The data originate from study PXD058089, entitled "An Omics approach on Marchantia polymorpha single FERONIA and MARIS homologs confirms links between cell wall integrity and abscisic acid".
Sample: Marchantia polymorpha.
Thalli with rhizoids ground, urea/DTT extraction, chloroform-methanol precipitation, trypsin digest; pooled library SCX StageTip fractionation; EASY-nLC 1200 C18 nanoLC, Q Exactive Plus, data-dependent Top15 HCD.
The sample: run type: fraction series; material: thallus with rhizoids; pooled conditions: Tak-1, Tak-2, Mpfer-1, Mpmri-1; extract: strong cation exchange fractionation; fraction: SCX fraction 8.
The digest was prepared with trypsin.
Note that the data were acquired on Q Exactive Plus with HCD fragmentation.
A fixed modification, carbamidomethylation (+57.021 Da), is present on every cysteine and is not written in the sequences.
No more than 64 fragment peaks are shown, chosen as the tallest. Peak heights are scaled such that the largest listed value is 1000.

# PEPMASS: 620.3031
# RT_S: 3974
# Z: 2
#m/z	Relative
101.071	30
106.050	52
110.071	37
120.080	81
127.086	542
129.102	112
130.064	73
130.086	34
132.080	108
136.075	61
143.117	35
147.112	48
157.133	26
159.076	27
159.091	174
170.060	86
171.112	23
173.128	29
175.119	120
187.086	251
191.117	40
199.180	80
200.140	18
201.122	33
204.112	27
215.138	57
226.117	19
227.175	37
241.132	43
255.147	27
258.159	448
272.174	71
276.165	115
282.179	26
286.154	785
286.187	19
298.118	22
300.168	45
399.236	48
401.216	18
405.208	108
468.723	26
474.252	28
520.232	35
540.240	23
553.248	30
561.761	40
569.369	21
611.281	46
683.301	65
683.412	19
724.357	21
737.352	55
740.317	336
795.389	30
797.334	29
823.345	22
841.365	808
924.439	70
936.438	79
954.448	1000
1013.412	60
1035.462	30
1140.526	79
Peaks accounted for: 175.119 y1, 276.165 y2, 405.208 y3, 520.232 y4, 683.301 y5, 740.317 y6, 841.365 y7, 954.448 y8, 1140.526 y9, 286.154 b2, 399.236 b3, 936.438 y8-H2O, 468.723 y8-H2O++, 561.761 y9-H2O++, 258.159 a2, 159.076 internal TG, 215.138 internal LT, 272.174 internal WL-CO, 300.168 internal WL, 401.216 internal WLT, 136.075 Y immonium, 159.091 W immonium
Top hit: VWLTGYDETR
Conf.: 99%
Calculated mass: 1238.5932 Da; Mass error: -1.2 ppm; Explained intensity: 65%; Backbone bonds with an ion: 9 of 9; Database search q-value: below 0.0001; Source protein: Autophagy-related protein 3 (Mp_7g11950, A0AAF6BYL4); Order not shown by the fragments: none